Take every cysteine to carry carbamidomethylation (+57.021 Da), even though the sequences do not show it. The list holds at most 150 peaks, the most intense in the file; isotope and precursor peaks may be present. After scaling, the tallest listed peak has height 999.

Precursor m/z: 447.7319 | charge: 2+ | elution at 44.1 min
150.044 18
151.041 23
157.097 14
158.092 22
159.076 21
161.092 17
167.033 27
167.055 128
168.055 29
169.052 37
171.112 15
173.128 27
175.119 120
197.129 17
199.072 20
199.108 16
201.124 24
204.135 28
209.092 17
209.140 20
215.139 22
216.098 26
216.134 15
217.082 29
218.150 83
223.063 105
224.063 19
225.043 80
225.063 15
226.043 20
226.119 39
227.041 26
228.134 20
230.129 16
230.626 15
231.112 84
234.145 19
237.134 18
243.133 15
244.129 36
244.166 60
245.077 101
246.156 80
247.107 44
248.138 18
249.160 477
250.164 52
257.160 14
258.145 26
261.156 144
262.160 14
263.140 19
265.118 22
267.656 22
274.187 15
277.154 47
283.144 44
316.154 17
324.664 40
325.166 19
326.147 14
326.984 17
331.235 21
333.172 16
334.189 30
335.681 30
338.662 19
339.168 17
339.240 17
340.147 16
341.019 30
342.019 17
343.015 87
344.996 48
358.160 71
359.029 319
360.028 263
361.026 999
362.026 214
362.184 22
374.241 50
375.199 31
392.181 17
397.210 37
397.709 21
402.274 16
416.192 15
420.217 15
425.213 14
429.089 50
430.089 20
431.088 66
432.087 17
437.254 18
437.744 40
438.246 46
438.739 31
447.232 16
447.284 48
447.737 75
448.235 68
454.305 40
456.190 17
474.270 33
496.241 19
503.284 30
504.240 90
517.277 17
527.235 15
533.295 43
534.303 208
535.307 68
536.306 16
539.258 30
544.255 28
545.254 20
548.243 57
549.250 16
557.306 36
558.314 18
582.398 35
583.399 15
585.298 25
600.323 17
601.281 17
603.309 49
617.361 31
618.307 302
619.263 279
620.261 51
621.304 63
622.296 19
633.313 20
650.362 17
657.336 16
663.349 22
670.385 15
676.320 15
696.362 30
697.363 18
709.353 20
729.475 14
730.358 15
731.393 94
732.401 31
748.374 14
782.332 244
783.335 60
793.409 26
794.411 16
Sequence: YIDEINK
P(correct): 0.98
Modifications: none | Formula: C40H63N9O14 | Monoisotopic mass: 893.4494 Da | Mass error: -0.2 ppm | Intensity explained: 16% | Bond coverage: 5 of 6 | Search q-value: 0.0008 | Order taken from the database: N6-K7
Peak annotations: 244.129 y(2)-NH3; 249.160 a(2); 250.164 a(2) 13C; 261.156 y(2); 262.160 y(2) 13C; 277.154 b(2); 374.241 y(3); 392.181 b(3); 503.284 y(4); 601.281 y(5)-NH3; 618.307 y(5); 731.393 y(6); 732.401 y(6) 13C

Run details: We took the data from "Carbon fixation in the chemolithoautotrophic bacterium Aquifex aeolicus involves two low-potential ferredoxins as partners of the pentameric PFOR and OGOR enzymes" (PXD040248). Organism(s): Aquifex aeolicus. Conditions of this sample: strain: VF5; material: cells; medium: SME mineral medium with thiosulfate under H2/CO2; time: late exponential phase; extract: total protein extract (5% SDS), S-Trap digestion. Proteins were subjected to digestion with trypsin. Measured on Q Exactive (HCD).